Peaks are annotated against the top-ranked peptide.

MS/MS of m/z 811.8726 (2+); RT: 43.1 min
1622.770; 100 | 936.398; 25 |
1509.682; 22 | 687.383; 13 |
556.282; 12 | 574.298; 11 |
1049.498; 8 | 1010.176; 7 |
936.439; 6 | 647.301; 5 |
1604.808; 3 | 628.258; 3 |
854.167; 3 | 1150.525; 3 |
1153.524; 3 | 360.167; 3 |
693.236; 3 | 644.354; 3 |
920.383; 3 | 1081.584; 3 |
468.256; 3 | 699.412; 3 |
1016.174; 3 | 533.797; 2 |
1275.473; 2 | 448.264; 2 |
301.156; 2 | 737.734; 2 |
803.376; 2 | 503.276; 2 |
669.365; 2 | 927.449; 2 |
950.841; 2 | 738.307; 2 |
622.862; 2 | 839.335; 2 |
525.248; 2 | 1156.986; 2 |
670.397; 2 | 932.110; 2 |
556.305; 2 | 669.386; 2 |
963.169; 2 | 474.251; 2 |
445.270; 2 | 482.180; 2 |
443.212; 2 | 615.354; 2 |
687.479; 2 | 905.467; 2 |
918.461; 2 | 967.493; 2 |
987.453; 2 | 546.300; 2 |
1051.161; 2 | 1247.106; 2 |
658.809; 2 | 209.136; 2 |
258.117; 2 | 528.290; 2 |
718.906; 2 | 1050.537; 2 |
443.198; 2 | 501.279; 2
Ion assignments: 738.307 is y6; 839.335 is y7; 936.398 is y8; 1049.498 is y9; 525.248 is y9(2+); 1150.525 is y10; 1509.682 is y13; 574.298 is b5; 687.383 is b6; 556.282 is b5-H2O; 669.365 is b6-H2O; 546.300 is a5; 803.376 is parent-NH3(2+); 1622.770 is parent
Proposed peptides:
* IPDFTLPTSC(cam)DSNR	90%
Modifications: carbamidomethylation on C10; Elemental formula: C68H107N19O25S; Calculated mass: 1621.7406 Da; Share of listed intensity explained: 63%; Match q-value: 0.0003; Residues whose order the peaks leave open: P2-F4, S9-R14

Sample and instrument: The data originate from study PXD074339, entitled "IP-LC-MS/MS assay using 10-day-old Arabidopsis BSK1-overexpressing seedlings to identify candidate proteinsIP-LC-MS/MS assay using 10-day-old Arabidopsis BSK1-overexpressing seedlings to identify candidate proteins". The analysed material came from Arabidopsis thaliana. Sample details: material: seedlings; time: 10 days; extract: anti-GFP immunoprecipitation. Digestion enzyme: trypsin. Instrument: timsTOF Pro, CID.